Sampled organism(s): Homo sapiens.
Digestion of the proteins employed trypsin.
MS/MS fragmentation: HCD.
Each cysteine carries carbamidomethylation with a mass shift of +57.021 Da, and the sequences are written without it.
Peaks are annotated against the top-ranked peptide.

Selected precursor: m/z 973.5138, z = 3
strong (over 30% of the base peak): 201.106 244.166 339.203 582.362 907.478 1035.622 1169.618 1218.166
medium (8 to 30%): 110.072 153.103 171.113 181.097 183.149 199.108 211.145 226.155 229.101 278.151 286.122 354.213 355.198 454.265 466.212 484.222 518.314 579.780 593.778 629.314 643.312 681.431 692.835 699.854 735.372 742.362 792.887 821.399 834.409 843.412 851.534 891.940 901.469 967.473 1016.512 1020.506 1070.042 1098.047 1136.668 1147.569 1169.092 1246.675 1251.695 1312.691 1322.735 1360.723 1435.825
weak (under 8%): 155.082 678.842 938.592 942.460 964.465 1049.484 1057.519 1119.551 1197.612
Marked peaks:
immonium H	110.072
internal-GP	155.082
a2	171.113
b2-H2O	181.097
internal-PL-CO	183.149
b2	199.108
internal-PM-CO	201.106
internal-PL	211.145
y2-H2O	226.155
internal-PM	229.101
y2	244.166
b3-H2O	278.151
internal-PMG	286.122
internal-PLQ	339.203
y3-H2O	354.213
y3-NH3	355.198
internal-PSGLV	454.265
b5-H2O	466.212
b5	484.222
y10++	518.314
y5	582.362
y6	681.431
b13++	692.835
b14++	742.362
y8	851.534
b17++	891.940
y26+++	907.478
b18++	942.460
y10	1035.622
b22++	1119.551
y11	1136.668
b23++	1169.092
y23++	1218.166
y24++	1246.675
y12	1251.695
y13	1322.735
y26++	1360.723
y14	1435.825
Interpretation: PTPMGPPPTSHFHVLADTPSGLVPLQPK - 99%
Elemental formula: C134H208N34O37S
Calculated monoisotopic mass: 2917.5160 Da
Precursor mass error: +1.2 ppm
Backbone bonds with an ion: 13 of 27
Taxon: Homo sapiens
Residues the ladder does not order: P1-T2, P3-M4, P6-H13, P19-S20, G21-L22, P24-Q26, P27-K28